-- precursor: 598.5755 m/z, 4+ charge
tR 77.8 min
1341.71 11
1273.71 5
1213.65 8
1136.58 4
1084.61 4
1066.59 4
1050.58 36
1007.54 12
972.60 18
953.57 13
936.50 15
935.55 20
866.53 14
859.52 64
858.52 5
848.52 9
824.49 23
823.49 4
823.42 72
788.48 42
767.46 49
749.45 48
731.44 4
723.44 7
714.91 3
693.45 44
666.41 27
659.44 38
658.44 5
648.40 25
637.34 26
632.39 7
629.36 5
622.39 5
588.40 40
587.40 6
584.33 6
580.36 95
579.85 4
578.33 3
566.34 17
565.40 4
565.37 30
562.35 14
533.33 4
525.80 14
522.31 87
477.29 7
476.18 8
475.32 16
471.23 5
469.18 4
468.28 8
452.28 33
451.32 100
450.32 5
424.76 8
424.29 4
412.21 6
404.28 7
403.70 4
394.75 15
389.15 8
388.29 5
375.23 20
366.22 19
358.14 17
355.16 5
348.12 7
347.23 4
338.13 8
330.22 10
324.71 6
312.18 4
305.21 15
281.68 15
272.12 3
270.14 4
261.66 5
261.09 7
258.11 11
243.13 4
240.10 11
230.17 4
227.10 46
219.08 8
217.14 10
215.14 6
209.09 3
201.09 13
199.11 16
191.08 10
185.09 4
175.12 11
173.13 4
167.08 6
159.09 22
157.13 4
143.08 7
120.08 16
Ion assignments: 451.32 (y1), 580.36 (y2), 693.45 (y3), 347.23 (y3 2+), 824.49 (y4), 1050.58 (y6), 525.80 (y6 2+), 452.28 (b1), 565.37 (b2), 666.41 (b3), 767.46 (b4), 866.53 (b5), 953.57 (b6), 1084.61 (b7), 1213.65 (b8), 1341.71 (b9), 562.35 (y2-H2O), 281.68 (y2-H2O 2+), 936.50 (y5-NH3), 648.40 (b3-H2O), 749.45 (b4-H2O), 848.52 (b5-H2O), 935.55 (b6-H2O), 1066.59 (b7-H2O), 424.29 (a1), 191.08 (int(SM-CO)), 199.11 (int(PE-CO)), 209.09 (int(PE-H2O)), 215.14 (int(LT)), 219.08 (int(SM)), 227.10 (int(PE)), 240.10 (int(EQ-H2O)), 243.13 (int(LE)), 258.11 (int(EQ)), 261.09 (int(ME)), 348.12 (int(SME)), 355.16 (int(EQP)), 358.14 (int(PEM)), 389.15 (int(MEQ)), 471.23 (int(PEML)), 476.18 (int(SMEQ)), 120.08 (Imm-F), 305.21 (intact tag)
Best hit: (+304.21)-FLTTVSMEQPEMLEK(+304.21)
Est. probability: 99%
Next best: none
Explained intensity: 54%
Bond coverage: 13 of 14
Measured neutral mass: 2390.273 Da

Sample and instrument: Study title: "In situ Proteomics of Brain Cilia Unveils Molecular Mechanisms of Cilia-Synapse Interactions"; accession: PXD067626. Source species: Mus musculus. Experimental condition: extract: streptavidin-enriched biotinylated proteins; fraction: fraction 7. Protein cleavage by trypsin. Dissociation method: HCD.